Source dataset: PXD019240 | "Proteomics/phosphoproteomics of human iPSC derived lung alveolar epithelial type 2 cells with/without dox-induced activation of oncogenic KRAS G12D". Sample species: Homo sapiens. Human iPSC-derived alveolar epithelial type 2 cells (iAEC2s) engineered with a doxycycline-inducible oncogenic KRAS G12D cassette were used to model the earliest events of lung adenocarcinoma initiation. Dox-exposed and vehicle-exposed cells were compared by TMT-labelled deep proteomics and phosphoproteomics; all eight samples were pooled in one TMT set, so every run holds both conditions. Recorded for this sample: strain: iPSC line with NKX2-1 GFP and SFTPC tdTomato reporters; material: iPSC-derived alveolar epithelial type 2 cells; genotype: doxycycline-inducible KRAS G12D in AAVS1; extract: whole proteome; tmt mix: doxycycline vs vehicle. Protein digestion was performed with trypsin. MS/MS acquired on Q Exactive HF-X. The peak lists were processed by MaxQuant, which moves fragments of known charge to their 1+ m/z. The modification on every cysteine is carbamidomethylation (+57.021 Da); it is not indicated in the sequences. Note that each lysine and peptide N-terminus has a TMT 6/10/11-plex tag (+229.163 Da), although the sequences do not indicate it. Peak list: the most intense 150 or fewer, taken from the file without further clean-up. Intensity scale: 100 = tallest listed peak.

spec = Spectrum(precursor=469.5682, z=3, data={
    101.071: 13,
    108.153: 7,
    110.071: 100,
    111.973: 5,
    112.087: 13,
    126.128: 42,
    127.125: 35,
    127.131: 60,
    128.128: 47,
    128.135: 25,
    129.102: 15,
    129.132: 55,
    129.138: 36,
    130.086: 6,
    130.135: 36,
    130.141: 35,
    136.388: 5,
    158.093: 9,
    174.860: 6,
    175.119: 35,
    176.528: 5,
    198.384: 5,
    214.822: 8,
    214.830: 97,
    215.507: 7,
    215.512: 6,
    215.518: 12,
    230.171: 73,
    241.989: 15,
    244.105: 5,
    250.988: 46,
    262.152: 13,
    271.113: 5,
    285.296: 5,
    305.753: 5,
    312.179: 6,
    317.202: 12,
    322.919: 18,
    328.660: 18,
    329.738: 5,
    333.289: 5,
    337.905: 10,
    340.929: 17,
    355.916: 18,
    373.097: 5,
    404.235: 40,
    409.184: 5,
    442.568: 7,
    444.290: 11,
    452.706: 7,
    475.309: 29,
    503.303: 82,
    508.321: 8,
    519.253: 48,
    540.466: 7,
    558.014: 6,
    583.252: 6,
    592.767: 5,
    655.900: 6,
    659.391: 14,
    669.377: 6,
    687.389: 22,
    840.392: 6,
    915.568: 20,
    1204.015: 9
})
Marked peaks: 175.12: y_1, 262.15: y_2, 583.25: y_5, 452.71: y_8^2+, 317.20: b_1, 404.24: b_2, 503.30: b_3, 687.39: b_5, 158.09: y_1-NH3, 519.25: y_5-CH4SO, 840.39: y_8-CH4SO, 669.38: b_5-H2O, 475.31: a_3, 659.39: a_5, 409.18: PSHS internal, 110.07: H immonium, 112.09: R-NH3 immonium, 230.17: intact tag, 126.13: tag reporter, 127.13: tag reporter, 127.13: tag reporter, 128.13: tag reporter, 128.14: tag reporter, 129.13: tag reporter, 129.14: tag reporter, 130.14: tag reporter, 130.14: tag reporter
First choice: SSVPSHSM[Oxidation]SSR
Assignment confidence: near certain, 99%
Other possibilities: nothing close
Calculated mass: 1405.6823 Da | Matched intensity: 66% | Protein match: Disks large-associated protein 4 (DLGAP4, Q9Y2H0) | Location: 701-711 | Taxon: Homo sapiens | Precursor neutral mass: 1405.683 Da | Residues the ladder does not order: P4-S5, S7-S9